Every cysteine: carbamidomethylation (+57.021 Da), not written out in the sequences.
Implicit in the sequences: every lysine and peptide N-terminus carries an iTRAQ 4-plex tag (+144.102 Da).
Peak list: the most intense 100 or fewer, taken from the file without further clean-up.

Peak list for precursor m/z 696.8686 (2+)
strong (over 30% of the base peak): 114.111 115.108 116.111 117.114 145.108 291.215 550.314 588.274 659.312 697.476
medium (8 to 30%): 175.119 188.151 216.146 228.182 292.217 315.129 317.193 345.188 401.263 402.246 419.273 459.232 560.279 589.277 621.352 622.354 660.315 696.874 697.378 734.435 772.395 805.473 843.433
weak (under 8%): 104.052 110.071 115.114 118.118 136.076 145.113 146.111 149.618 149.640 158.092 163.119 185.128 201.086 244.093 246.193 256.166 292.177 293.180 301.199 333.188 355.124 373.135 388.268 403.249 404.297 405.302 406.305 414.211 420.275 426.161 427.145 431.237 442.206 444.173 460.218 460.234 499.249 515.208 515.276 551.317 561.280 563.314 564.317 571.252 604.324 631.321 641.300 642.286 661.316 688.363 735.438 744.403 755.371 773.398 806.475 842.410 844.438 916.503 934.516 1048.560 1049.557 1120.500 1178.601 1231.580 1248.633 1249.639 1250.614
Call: AENEALAMQK, probability 90%
PTMs: only the fixed ones; Elemental formula: C53[13C]6H101N15[15N]2O19S; Calculated monoisotopic mass: 1391.7322 Da; Bond coverage: 9 of 9; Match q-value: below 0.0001; Source protein: B-cell receptor-associated protein 31 (Bcap31, Q61335); Residues: 204-213; Taxon: Mus musculus
Peak labels:
- 291.215: y(1)
- 419.273: y(2)
- 550.314: y(3)
- 621.352: y(4)
- 734.435: y(5)
- 805.473: y(6)
- 934.516: y(7)
- 1048.560: y(8)
- 216.146: b(1)
- 345.188: b(2)
- 459.232: b(3)
- 588.274: b(4)
- 659.312: b(5)
- 772.395: b(6)
- 843.433: b(7)
- 401.263: y(2)-H2O
- 402.246: y(2)-NH3
- 604.324: y(4)-NH3
- 916.503: y(7)-H2O
- 442.206: b(3)-NH3
- 571.252: b(4)-NH3
- 641.300: b(5)-H2O
- 642.286: b(5)-NH3
- 755.371: b(6)-NH3
- 188.151: a(1)
- 317.193: a(2)
- 431.237: a(3)
- 560.279: a(4)
- 631.321: a(5)
- 744.403: a(6)
- 688.363: p-NH3++
- 696.874: p++
- 185.128: AL internal
- 201.086: EA internal
- 244.093: EN internal
- 256.166: ALA internal
- 315.129: NEA internal
- 355.124: ENE-H2O internal
- 373.135: ENE internal
- 444.173: ENEA internal
- 104.052: Imm-M
- 145.108: tag ion
- 114.111: tag reporter
- 115.108: tag reporter
- 115.114: tag reporter
- 116.111: tag reporter
- 117.114: tag reporter
- 118.118: tag reporter iso1
- 146.111: tag ion iso1
- 292.217: y(1) iso1
- 403.249: y(2)-NH3 iso1
- 420.275: y(2) iso1
- 460.234: b(3) iso1
- 551.317: y(3) iso1
- 561.280: a(4) iso1
- 589.277: b(4) iso1
- 622.354: y(4) iso1
- 660.315: b(5) iso1
- 661.316: b(5) iso2
- 697.378: p++ iso1
- 735.438: y(5) iso1
- 773.398: b(6) iso1
- 806.475: y(6) iso1
- 844.438: b(7) iso1
- 1049.557: y(8) iso1

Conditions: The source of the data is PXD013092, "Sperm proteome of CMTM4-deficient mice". The sample is from Mus musculus. Sample conditions: material: sperm; itraq mix: Cmtm4 knockout and wild type. Proteins were subjected to digestion with trypsin. The mass spectrometer was Q Exactive.